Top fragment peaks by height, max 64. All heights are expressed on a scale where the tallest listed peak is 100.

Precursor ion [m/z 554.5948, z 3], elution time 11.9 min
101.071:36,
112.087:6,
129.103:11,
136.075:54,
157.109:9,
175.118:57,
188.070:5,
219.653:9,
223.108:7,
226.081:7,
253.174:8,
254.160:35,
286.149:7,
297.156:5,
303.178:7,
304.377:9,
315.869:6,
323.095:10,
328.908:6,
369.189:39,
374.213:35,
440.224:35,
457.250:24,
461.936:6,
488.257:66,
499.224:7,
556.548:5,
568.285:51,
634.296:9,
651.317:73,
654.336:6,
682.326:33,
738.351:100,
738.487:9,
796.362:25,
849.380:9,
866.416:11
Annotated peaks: y1 +R 175.118 | y2 +Q 303.178 | y3 +A 374.213 | y4 +N 488.257 | y5 +Y 651.317 | y6 +S 738.351 | y7 +Q 866.416 | b2 +RP 254.160 | b3 +D 369.189 | b4 +A 440.224 | b5 +Q 568.285 | b6 +N 682.326 | b7 +N 796.362 | y1-H2O 157.109 | y2-NH3 286.149 | y5-NH3 634.296 | y7-NH3 849.380 | imm. Q 101.071 | imm. R-NH3 112.087 | imm. Y 136.075
Rank 1: RPDAQNNQSYNAQR, probability 0.99
Modifications: none
Formula: C66H104N26O25
Mass error: -2.4 ppm
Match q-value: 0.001
Measured neutral mass: 1660.763 Da

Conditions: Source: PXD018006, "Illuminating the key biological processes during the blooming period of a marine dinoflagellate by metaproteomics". Biological source: Prorocentrum donghaiense. The sample: material: cells (field phytoplankton); setting: coastal sea, dinoflagellate bloom area; extract: tryptic peptides, high-pH reversed-phase fraction. The peptides come from proteins digested with trypsin. Measured on Q Exactive HF (HCD).